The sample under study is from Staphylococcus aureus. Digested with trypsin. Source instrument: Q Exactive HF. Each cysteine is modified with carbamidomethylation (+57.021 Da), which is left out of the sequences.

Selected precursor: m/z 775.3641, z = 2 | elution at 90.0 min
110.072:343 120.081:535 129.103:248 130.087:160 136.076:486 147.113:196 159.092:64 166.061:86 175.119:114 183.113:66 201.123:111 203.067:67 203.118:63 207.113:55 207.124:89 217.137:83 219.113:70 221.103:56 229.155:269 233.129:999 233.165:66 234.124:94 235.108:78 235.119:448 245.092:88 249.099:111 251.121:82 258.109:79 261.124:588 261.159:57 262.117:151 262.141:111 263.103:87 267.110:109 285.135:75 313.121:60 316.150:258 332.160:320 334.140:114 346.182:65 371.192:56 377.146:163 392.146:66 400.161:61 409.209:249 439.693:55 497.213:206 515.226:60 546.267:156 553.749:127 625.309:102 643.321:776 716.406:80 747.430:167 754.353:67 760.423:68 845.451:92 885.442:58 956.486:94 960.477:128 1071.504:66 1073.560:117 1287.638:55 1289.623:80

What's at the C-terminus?
K (lysine).

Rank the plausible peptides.
1. PYAFDALEPHFDK (confidence 0.90)

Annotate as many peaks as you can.
m/z 110.072: immonium H
m/z 120.081: immonium F
m/z 129.103: y1-H2O
m/z 130.087: y1-NH3
m/z 136.076: immonium Y
m/z 147.113: y1
m/z 207.113: int YA-CO
m/z 207.124: int PH-CO
m/z 219.113: int AF
m/z 233.129: a2
m/z 235.108: int YA
m/z 235.119: int PH
m/z 261.124: b2
m/z 262.141: y2
m/z 263.103: int FD
m/z 285.135: int HF
m/z 332.160: b3
m/z 334.140: int AFD
m/z 400.161: int HFD
m/z 409.209: y3
m/z 497.213: int PHFD
m/z 546.267: y4
m/z 625.309: y5-H2O
m/z 643.321: y5
m/z 754.353: y6-H2O
m/z 885.442: y7
m/z 956.486: y8
m/z 1071.504: y9
m/z 1289.623: y11

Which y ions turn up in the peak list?
y1, y2, y3, y4, y5, y7, y8, y9 and y11.

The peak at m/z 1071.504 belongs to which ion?
The ion y9 accounts for m/z 1071.504: the last 9 residues (DALEPHFDK), charge 1+.